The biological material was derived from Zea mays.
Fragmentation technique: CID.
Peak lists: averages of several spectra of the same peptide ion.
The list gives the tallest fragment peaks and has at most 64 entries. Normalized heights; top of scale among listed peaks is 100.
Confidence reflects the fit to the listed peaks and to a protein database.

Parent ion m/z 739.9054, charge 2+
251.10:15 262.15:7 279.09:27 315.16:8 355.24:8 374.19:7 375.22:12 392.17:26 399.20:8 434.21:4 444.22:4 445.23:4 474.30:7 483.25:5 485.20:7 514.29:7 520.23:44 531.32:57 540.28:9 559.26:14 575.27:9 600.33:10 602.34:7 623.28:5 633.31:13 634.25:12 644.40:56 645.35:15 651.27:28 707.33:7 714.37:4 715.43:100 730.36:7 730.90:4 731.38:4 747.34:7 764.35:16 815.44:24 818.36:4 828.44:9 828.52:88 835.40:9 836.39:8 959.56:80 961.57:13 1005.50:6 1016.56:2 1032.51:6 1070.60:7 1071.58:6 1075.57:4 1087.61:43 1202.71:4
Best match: DYLQMLALGVISR [firm, 99%]
Modified residues: none | Molecular formula: C66H111N17O19S | Calculated monoisotopic mass: 1477.7963 Da | Intensity explained: 77%
Matched peaks: y2 at 262.15, y3 at 375.22, y4 at 474.30, y5 at 531.32, y6 at 644.40, y7 at 715.43, y8 at 828.52, y9 at 959.56, y10 at 1087.61, b2 at 279.09, b3 at 392.17, b4 at 520.23, b5 at 651.27, b6 at 764.35, b7 at 835.40, b9 at 1005.50, y5-NH3 at 514.29, y10-NH3 at 1070.60, b5-NH3 at 634.25, b6-NH3 at 747.34, b7-NH3 at 818.36, a2 at 251.10, a5 at 623.28, precursor-H2O^2 at 730.90, precursor-NH3^2 at 731.38, QMLA internal at 444.22, b7 M+1 at 836.39, y10-NH3 M+1 at 1071.58